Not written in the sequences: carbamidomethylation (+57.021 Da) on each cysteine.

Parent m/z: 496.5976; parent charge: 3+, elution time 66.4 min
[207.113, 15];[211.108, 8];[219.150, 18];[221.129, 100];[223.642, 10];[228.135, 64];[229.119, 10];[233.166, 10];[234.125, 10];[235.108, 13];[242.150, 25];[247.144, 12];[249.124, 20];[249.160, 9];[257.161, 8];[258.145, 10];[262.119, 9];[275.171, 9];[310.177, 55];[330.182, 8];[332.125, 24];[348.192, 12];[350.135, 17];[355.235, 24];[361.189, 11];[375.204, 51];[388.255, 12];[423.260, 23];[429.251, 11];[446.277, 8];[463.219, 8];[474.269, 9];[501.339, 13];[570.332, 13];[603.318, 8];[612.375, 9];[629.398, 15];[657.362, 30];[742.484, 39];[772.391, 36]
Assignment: LNFVEIDSFLYK, 99%
PTMs: none
Elemental formula: C72H106N14O20
Cleavages seen: 9 of 11
Protein match: Basic juvenile hormone-suppressible protein 2-like (LOC113516016, A0A6J1WMG8)
Observed mass: 1486.771 Da
Annotated peaks: b2-NH3 = 211.108, b2 = 228.135, y2 = 310.177, internal-SFL-H2O = 330.182, internal-DSF-H2O = 332.125, internal-SFL = 348.192, internal-DSF = 350.135, internal-NFV = 361.189, b3 = 375.204, y3 = 423.260, a4 = 446.277, internal-IDSF = 463.219, b4 = 474.269, y4 = 570.332, b5 = 603.318, y5 = 657.362, y6 = 772.391
Likely co-fragmented peptide: TFLQLLQK/2 at m/z 495.80, with b2 = 249.124, y2 = 275.171, y3 = 388.255, y4 = 501.339, y5 = 629.398, y6 = 742.484

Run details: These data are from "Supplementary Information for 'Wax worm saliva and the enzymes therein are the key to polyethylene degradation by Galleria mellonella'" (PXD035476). The material is from Galleria mellonella. Experimental condition: material: saliva; time: larva; medium: beeswax. The sample was digested using trypsin. Instrument = Q Exactive HF.